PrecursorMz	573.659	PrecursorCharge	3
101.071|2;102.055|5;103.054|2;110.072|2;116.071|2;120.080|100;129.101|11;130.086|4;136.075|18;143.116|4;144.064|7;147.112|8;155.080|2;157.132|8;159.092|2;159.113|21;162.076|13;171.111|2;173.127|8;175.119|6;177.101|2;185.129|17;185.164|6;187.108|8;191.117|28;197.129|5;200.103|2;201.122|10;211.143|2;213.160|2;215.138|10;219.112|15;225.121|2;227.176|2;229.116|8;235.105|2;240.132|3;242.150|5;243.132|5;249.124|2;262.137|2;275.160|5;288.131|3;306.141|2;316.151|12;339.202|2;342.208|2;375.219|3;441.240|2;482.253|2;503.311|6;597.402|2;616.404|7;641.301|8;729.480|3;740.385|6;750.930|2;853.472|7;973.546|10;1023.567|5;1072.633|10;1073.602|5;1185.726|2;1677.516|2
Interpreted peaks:
y1 +K: 147.11
y2 +D: 262.14
y3 +L: 375.22
y4 +K: 503.31
y5 +I: 616.40
y6 +I: 729.48
y8 +DE: 973.55
y9 +V: 1072.63
y10 +I: 1185.73
y13(2+) +SVE: 750.93
b2 +FA: 219.11
b3 +S: 306.14
y1-H2O: 129.10
y1-NH3: 130.09
b3-H2O: 288.13
a2: 191.12
int(SV-CO): 159.11
int(IV-CO): 185.16
int(SV): 187.11
int(VE-CO): 201.12
int(IV): 213.16
int(EI-CO): 215.14
int(EI-H2O): 225.12
int(VE): 229.12
int(EI): 243.13
E immonium: 102.06
F immonium: 120.08
Top hit: FASVEIVDEIIKLDK
Conf.: 0.99
Share of listed intensity explained: 62%
Bonds covered: 11 of 14
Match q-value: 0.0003

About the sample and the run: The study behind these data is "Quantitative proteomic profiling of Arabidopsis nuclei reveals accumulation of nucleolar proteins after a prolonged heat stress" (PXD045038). Organism(s): Arabidopsis thaliana. Sample conditions: strain: Col-0; material: seedling nuclei; time: 15-day-old seedlings; medium: MS medium with 1% sucrose; extract: nuclear protein extract. The digesting enzyme was trypsin. Instrument | Q Exactive Plus.